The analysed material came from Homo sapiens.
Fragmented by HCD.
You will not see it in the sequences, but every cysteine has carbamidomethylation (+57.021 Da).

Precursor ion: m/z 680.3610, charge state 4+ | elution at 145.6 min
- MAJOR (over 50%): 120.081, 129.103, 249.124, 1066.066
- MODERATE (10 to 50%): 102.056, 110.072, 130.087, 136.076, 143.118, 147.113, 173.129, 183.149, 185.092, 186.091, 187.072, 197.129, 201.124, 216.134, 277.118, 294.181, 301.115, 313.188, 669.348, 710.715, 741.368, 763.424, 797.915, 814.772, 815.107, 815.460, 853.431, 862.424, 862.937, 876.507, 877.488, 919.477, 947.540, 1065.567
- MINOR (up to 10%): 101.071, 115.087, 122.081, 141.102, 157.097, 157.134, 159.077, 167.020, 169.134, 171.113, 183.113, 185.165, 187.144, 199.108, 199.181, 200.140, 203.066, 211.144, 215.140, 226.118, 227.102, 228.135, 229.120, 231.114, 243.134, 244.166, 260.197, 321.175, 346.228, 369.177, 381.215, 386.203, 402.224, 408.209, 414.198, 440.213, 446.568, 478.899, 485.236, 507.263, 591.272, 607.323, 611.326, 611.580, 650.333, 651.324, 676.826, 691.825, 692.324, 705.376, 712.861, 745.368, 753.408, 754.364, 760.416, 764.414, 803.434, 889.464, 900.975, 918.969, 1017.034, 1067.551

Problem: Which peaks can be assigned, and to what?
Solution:
- 102.056: Imm-E
- 120.081: Imm-F
- 129.103: y1-H2O
- 130.087: y1-NH3
- 136.076: Imm-Y
- 147.113: y1
- 249.124: a2
- 277.118: b2
- 294.181: y2
- 313.188: int PSK
- 381.215: y3
- 446.568: y11+++
- 669.348: y11++
- 710.715: y19+++
- 712.861: y12++
- 753.408: y20+++
- 797.915: y14++
- 814.772: y22+++
- 815.107: y22+++ isotope
- 853.431: y15-H2O++
- 862.424: y15++
- 918.969: y16++
- 919.477: y16++ isotope
- 1017.034: y18++
- 1065.567: y19++
- 1066.066: y19++ isotope

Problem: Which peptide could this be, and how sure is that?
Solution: FEPSKPPVIEGLSPTVYRNPESFK (prob. 99%)

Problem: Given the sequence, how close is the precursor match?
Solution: By calculation the m/z is 680.3589, which means an error of +3.1 ppm.

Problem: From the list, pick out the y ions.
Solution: y1, y2, y3, y11, y12, y14, y15, y16, y18, y19, y20 and y22.

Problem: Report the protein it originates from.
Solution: HIG1 domain family member 2A, mitochondrial (HIGD2A, Q9BW72), residues 13 to 36.